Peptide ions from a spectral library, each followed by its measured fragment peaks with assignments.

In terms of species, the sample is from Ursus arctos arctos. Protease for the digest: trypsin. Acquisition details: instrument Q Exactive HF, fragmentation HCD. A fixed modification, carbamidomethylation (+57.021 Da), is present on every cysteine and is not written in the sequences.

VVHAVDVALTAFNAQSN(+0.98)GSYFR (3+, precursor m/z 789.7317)
173.129 8
175.119 16 y1
186.088 5 int. NA
191.118 5 int. AF-CO
197.129 12
209.104 6 int. HA
219.113 5 int. AF
262.119 15 int. FN
268.166 12
305.161 5 y2-NH3
308.172 5 int. VHA
322.188 11 y2
333.156 13 int. AFN
336.204 20 b3
396.225 7 b8 2+
407.240 20 b4
423.201 6 int. HAVD
471.209 7 y8-H2O 2+
485.252 9 y3
494.286 43 b10-H2O 2+
503.291 11 b10 2+
505.242 5
506.312 16 b5
515.807 5
522.268 7
529.805 13 b11-H2O 2+
572.285 11 y4
593.308 7
605.813 7
621.337 34 b6
629.306 84 y5
692.380 16
720.406 50 b7
726.320 8 y6-H2O
727.312 6 y6-NH3
744.333 49 y6
763.443 5
791.443 100 b8
805.463 5
813.354 6 y7-H2O
814.342 5 y7-NH3
831.365 100 y7
874.479 6
888.500 5
904.528 33 b9
935.497 5
941.413 9 y8-H2O
942.401 18 y8-NH3
945.514 5
959.420 47 y8
987.566 28 b10-H2O
1005.575 10 b10
1030.459 47 y9
1034.552 6
1058.602 26 b11-H2O
1076.613 7 b11
1110.442 5
1127.479 14 y10-NH3
1144.503 43 y10
1274.548 14 y11-NH3
1291.573 25 y11
1345.580 6 y12-NH3
1362.611 9 y12
1463.670 5 y13
Probability: 99%

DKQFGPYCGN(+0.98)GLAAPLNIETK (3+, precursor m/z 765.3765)
159.092 9
171.113 4 int. GL
173.129 25
175.119 6
183.149 8 int. PL-CO
185.128 5 int. LA
201.123 8
211.145 4 int. PL
219.149 9
226.119 9 b2-H2O
228.134 5 int. LN
233.129 8 int. PY-CO
235.108 4
244.129 7 b2
244.165 4
248.162 15 y2
249.161 10
258.108 6
261.124 5 int. PY
277.155 4
302.210 7
325.188 18 int. PLN
354.172 7 b3-H2O
358.166 4
359.194 7 y3-H2O
372.188 5 b3
377.201 6 y3
390.108 4 int. CGN(+0.98)G
407.738 31 y7 2+
410.275 5
421.156 4 int. PYC
438.273 9 int. PLNI
482.225 26
490.289 8 y4
519.256 7 b4
548.255 4
553.303 9
567.318 11 int. PLNIE
576.280 9 b5
581.293 27
587.312 5 y5-NH3
604.332 19 y5
638.360 4
650.223 6 int. PYCGN(+0.98)G
654.309 5
668.358 5 int. PLNIET
717.420 13 y6
782.367 5
796.458 4 y7-H2O
814.468 100 y7
818.398 6 b7-H2O
836.393 6 b7
885.509 36 y8
895.455 9
956.545 42 y9
996.422 4 b8
1069.618 5 y10
1082.567 11
1126.656 5 y11
1128.548 7
1225.499 16 b11
1252.598 4
1282.665 5
1298.690 5 y13
Probability: 95%